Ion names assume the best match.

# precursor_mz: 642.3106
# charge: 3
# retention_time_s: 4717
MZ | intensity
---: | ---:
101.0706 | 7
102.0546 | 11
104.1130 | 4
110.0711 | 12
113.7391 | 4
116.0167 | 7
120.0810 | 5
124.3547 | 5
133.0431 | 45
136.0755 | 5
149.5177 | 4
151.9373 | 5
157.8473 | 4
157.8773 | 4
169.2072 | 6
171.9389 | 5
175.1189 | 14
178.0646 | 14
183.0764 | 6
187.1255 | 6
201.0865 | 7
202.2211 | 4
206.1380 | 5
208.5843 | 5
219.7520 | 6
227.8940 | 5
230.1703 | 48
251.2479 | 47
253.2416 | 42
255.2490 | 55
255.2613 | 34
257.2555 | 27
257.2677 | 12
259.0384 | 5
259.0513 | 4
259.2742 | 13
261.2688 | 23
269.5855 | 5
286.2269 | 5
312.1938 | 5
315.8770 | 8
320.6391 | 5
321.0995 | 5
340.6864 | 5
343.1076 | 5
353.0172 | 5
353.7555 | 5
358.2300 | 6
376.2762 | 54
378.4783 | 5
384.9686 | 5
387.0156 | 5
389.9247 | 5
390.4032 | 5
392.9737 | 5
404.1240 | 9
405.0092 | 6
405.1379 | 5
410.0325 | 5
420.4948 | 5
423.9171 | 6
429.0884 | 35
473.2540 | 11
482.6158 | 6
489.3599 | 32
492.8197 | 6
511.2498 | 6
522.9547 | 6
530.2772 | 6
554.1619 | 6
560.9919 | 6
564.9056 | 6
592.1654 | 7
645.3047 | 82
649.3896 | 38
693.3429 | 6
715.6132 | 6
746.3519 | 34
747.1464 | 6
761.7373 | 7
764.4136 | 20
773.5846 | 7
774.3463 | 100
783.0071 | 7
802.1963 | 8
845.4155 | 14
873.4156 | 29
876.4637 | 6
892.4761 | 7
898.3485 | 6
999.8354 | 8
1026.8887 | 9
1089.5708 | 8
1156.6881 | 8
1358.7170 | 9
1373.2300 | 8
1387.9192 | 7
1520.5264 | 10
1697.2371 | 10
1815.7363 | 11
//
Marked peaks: 376.2762 is y1 | 489.3599 is y2 | 649.3896 is y3 | 764.4136 is y4 | 892.4761 is y5 | 358.2300 is b1 | 473.2540 is b2 | 530.2772 is b3 | 645.3047 is b4 | 774.3463 is b5 | 873.4156 is b6 | 746.3519 is a5 | 845.4155 is a6 | 404.1240 is int(C(+57.02)QD) | 101.0706 is immonium Q | 102.0546 is immonium E | 133.0431 is immonium C(cam) | 230.1703 is whole tag
Interpretation: (+229.16)-QDGDEVC(+57.02)QDC(+57.02)IK(+229.16)
Estimated confidence: confident
Other candidates: none found
Mods: a TMT 6/10/11-plex tag on the N-terminus, carbamidomethylation on C7, carbamidomethylation on C10 and a TMT 6/10/11-plex tag on K12 | Molecular formula: C72[13C]8H131N19[15N]2O29S2 | Calculated monoisotopic mass: 1923.9072 Da | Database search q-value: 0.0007 | Protein: Prosaposin (A0A3Q2CDA2) | Specificity: one end was not made by the enzyme | Residues the ladder does not order: none

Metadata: The origin of the sample is Cyprinodon variegatus. Sample conditions: run type: fraction series; material: liver; sex: male; TMT mix: 5 ethinyl estradiol 100 ng/L pools and 5 solvent control (DMSO) pools; time: 7 days exposure. The peptides come from proteins digested with trypsin. The measurements were made on LTQ Orbitrap Elite.